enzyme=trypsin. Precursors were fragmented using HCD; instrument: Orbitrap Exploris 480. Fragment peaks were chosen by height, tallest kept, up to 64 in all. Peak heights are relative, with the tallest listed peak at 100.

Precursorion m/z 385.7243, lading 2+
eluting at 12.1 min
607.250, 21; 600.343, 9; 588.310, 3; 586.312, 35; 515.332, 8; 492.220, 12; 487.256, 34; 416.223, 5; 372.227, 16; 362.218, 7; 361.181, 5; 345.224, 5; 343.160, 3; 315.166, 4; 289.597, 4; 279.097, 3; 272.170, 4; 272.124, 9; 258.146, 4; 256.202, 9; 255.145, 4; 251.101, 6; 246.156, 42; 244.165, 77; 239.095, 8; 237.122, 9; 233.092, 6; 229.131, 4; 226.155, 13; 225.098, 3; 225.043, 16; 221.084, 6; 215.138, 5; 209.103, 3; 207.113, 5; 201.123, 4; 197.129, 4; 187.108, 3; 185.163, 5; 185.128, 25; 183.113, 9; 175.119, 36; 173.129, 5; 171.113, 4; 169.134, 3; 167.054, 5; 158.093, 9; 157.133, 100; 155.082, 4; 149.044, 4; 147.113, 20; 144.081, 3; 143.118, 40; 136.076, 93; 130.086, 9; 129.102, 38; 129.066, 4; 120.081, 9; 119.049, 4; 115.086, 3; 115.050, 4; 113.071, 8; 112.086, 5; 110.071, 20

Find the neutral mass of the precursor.
769.434 Da; that is (m/z − 1.00728) times 2.

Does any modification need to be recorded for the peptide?
No reportable modification.

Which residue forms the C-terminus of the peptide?
K (lysine).

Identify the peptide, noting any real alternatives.
1. AIVDGAPK 95%

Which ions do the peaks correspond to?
[(129.102, "y1-H2O"), (130.086, "y1-NH3"), (147.113, "y1"), (157.133, "a2"), (185.128, "b2"), (226.155, "y2-H2O"), (244.165, "y2"), (256.202, "a3"), (272.124, "int. VDG"), (343.160, "int. VDGA"), (372.227, "y4"), (487.256, "y5"), (586.312, "y6")]

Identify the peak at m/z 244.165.
Identity of m/z 244.165: y2 - the last 2 residues (PK), charge 1+.

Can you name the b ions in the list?
b2.